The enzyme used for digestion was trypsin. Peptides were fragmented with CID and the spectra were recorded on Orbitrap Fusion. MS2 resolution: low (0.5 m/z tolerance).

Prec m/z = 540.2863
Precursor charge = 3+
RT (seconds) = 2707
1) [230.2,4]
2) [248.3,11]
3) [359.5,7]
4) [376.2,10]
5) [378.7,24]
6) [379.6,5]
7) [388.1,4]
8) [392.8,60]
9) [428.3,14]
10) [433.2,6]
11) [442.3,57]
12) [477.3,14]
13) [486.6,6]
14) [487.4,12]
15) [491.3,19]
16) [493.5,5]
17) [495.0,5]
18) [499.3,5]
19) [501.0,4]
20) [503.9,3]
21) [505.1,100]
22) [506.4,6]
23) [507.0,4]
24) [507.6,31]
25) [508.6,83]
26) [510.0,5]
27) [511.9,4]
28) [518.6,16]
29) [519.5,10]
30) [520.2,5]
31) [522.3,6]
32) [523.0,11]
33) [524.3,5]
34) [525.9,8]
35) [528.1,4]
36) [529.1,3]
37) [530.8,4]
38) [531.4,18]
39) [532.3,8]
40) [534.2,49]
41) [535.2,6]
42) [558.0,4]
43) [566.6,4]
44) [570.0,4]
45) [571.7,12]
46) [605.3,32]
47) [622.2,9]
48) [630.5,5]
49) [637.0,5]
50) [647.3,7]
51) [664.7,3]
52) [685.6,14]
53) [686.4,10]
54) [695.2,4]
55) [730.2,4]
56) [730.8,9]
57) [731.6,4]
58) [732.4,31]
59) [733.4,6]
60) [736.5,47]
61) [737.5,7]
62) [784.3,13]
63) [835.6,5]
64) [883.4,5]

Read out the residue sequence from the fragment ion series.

In neutral form, the 3+ precursor at m/z 540.2863 has a mass of 1617.837 Da.

y series, read from the C-terminus, beginning at water plus a proton (19.018):
y1 376.2: +357.2 = K(+229.16)
y2 477.3: +101.1 = T
y3 605.3: +128.0 = Q
y4 736.5: +131.2 = M
y5 835.6: +99.1 = V
Gap from the last y ion to MH+: 783.2 = a stretch of undetermined residues

b-ion ladder, read starting at the N-terminus, from a single proton (1.007):
b 647.3: +646.3 = a stretch of undetermined residues
b 784.3: +137.0 = H
b 883.4: +99.1 = V

Reading, N- to C-terminus: [646.3]HVMQTK[TMT6plex] (unresolved stretches are given as masses).

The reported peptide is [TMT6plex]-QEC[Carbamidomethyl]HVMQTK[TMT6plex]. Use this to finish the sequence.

- [TMT6plex]-QEC[Carbamidomethyl]: calculated 646.295, observed 646.3
Total: 1617.837 Da calculated, 1617.837 Da from the precursor.

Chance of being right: 0.99
Marked peaks: {"b4++": 392.8, "b5++": 442.3, "prec-H2O+++": 534.2, "y4+": 736.5, "y3+": 605.3, "b6++": 507.6, "y2+": 477.3, "b4+": 784.3, "b7++": 571.7, "y1+": 376.2, "b8++": 622.2, "y4+ isotope": 737.5, "b3+": 647.3, "y5+": 835.6, "b5+": 883.4}